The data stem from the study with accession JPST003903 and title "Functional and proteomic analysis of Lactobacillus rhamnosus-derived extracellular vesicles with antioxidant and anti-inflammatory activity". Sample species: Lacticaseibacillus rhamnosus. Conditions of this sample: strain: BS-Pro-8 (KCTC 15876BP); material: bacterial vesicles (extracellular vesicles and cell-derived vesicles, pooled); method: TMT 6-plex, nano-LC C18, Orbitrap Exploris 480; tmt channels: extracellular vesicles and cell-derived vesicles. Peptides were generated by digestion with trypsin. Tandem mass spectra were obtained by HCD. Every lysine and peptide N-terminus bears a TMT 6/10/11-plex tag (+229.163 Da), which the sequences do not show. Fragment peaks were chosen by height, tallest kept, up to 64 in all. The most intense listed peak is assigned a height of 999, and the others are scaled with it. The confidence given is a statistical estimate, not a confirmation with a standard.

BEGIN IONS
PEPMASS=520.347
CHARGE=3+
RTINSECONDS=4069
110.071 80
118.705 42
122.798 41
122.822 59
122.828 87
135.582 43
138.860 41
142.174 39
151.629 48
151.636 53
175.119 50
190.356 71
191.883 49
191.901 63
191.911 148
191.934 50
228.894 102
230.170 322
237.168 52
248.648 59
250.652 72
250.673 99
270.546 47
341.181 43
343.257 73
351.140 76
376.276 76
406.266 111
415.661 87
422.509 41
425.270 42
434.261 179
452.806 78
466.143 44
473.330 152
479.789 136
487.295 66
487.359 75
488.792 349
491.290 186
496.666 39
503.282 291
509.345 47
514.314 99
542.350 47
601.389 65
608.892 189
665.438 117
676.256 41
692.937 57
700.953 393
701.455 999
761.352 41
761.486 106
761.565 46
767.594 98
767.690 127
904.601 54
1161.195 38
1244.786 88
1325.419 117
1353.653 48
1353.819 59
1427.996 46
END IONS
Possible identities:
- LAQIGNKK (strong)
PTMs: only the fixed ones; Calculated mass: 1558.0175 Da; Bonds covered: 4 of 7; From protein: Ribonuclease J (rnj, A0A853J2T1); Residues whose order the peaks leave open: A2-Q3, G5-K7
Assigned peaks: whole tag at 230.170, b1 at 343.257, y1 at 376.276, y7³⁺ at 406.266, y4²⁺ at 452.806, y5²⁺ at 509.345, b3 at 542.350, y7²⁺ at 608.892, y4 at 904.601